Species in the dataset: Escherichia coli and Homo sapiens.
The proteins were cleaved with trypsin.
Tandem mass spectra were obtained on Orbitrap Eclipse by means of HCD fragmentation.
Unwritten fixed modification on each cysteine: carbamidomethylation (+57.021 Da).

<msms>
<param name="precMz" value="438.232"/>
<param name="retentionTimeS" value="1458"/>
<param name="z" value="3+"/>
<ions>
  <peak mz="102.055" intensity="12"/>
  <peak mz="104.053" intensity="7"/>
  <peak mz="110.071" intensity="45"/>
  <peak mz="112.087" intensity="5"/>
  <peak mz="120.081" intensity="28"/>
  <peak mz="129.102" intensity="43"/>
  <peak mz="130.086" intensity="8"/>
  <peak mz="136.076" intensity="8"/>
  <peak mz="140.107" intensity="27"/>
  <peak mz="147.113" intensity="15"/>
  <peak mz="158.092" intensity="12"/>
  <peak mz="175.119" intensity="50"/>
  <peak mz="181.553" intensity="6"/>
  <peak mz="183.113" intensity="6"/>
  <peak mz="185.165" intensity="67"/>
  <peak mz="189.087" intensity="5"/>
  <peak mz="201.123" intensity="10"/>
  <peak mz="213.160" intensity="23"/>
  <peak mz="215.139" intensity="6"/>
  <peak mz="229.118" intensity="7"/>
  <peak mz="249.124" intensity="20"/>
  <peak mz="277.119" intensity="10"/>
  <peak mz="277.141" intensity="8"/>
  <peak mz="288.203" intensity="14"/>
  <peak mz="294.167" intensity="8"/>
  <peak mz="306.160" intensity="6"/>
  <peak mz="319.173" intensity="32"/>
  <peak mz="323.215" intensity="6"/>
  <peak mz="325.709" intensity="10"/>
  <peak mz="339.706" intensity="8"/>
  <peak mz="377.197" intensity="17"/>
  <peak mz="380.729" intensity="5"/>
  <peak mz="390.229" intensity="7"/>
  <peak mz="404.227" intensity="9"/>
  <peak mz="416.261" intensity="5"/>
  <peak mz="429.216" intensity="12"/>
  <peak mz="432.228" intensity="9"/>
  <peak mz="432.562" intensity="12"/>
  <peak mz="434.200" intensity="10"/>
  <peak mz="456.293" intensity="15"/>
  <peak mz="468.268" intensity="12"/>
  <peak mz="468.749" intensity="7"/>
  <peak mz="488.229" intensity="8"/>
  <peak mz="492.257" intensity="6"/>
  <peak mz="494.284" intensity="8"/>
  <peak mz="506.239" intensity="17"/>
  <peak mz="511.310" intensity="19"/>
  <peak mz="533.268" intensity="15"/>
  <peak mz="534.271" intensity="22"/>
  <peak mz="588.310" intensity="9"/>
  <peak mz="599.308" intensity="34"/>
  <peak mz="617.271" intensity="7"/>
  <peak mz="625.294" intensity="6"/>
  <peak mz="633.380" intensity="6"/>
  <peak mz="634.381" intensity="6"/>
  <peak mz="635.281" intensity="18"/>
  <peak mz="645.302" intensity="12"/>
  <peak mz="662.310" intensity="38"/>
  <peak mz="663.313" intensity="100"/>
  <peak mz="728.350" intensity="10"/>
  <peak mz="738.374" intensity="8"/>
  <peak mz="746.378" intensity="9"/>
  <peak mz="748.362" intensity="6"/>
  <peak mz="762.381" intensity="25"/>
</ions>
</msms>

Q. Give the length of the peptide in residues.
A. It has 10 residues.

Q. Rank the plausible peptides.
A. HRISK(+56.03)EEAMR
Conf.: 90%

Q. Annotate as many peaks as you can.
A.
mz,ion
102.055,imm. E
104.053,imm. M
110.071,imm. H
112.087,imm. R-NH3
158.092,y1-NH3
175.119,y1
277.141,b2-NH3
294.167,b2
306.160,y2
339.706,b5^2+
377.197,y3
390.229,b3-NH3
404.227,b6^2+
432.228,precursor-H2O^3+
432.562,precursor-H2O^3+ isotope
468.749,b7^2+
488.229,y4-H2O
494.284,b4
506.239,y4
588.310,y9^2+
617.271,y5-H2O
635.281,y5

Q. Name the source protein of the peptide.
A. Large ribosomal subunit protein uL5 (RPL11, P62913, Homo sapiens), residues 155 to 164.

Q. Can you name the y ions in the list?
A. y1, y2, y3, y4, y5 and y9.

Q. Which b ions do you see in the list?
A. b2, b4, b5, b6 and b7.

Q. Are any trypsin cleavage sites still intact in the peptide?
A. 1 (after R2).